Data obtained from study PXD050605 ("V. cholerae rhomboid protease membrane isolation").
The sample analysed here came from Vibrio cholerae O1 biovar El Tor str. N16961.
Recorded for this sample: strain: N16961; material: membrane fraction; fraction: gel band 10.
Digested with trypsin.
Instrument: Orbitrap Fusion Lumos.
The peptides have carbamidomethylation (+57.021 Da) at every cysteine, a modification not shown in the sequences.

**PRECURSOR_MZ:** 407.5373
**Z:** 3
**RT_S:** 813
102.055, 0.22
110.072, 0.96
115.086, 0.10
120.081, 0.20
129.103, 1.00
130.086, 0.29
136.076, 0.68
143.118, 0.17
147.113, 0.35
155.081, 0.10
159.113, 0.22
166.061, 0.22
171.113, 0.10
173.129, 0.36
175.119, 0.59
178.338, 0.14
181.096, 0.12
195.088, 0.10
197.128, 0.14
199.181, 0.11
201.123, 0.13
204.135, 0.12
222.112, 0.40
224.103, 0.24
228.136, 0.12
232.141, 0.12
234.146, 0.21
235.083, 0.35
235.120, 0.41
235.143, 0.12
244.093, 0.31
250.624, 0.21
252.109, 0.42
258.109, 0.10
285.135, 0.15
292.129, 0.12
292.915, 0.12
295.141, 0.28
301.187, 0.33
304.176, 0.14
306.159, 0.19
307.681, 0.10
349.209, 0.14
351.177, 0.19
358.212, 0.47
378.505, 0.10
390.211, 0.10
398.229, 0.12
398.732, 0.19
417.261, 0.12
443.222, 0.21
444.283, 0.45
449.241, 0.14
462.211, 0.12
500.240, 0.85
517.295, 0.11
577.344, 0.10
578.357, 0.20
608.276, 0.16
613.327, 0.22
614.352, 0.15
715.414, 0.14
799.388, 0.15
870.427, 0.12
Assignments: {"110.072": "immonium H", "500.240": "y4+", "175.119": "y1+", "252.109": "b2+", "222.112": "y3++", "235.083": "b2-NH3+", "102.055": "immonium E", "613.327": "y5+", "443.222": "y3+", "250.624": "y4++", "351.177": "b3+", "306.159": "y2+", "608.276": "b6+", "799.388": "y7+", "462.211": "b5-NH3+", "228.136": "int VAG", "870.427": "y8+", "258.109": "int AGE"}
Ranking: {"NHVAGEIGHMR": "99%"}
PTMs: none
Formula: C50H81N19O15S
Precursor error: +1.7 ppm
Explained intensity: 36%
Cleavages seen: 8 of 10
Protein's organism: Vibrio cholerae
Neutral mass: 1219.590 Da